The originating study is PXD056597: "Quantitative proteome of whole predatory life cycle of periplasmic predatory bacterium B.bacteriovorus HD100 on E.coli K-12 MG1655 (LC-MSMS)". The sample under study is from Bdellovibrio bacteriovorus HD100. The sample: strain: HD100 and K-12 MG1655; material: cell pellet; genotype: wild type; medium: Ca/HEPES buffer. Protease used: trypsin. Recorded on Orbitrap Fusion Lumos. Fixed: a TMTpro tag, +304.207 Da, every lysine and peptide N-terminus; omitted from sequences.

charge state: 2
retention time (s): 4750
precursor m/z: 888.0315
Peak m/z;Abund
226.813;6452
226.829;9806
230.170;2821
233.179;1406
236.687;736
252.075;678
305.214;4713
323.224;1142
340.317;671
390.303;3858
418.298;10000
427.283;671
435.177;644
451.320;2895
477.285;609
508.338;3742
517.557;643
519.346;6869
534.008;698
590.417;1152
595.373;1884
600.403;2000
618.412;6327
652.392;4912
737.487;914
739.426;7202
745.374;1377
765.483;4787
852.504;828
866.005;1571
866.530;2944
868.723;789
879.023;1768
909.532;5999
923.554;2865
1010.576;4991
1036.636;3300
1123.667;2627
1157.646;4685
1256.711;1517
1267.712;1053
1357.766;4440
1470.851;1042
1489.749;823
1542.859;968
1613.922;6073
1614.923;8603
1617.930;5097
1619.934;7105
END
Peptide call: ITVFTGLSGSGK
Confidence: 0.99
Lower-ranked matches: none close
Elemental formula: C68[13C]14H137N15[15N]4O23 | Calculated monoisotopic mass: 1774.0486 Da | Error: -0.1 ppm | Backbone bonds with an ion: 11 of 11 | Precursor neutral mass: 1774.048 Da | Order taken from the database: none
Assignments: tag ion = 305.214, a(1) = 390.303, b(1) = 418.298, y(1) = 451.320, y(2) = 508.338, b(2) = 519.346, a(3) = 590.417, y(3) = 595.373, b(3)-H2O = 600.403, b(3) = 618.412, y(4) = 652.392, a(4) = 737.487, y(5) = 739.426, b(4) = 765.483, y(6) = 852.504, b(5) = 866.530, p-H2O^2 = 879.023, y(7) = 909.532, b(6) = 923.554, y(8) = 1010.576, b(7) = 1036.636, b(8) = 1123.667, y(9) = 1157.646, y(10) = 1256.711, b(10) = 1267.712, y(11) = 1357.766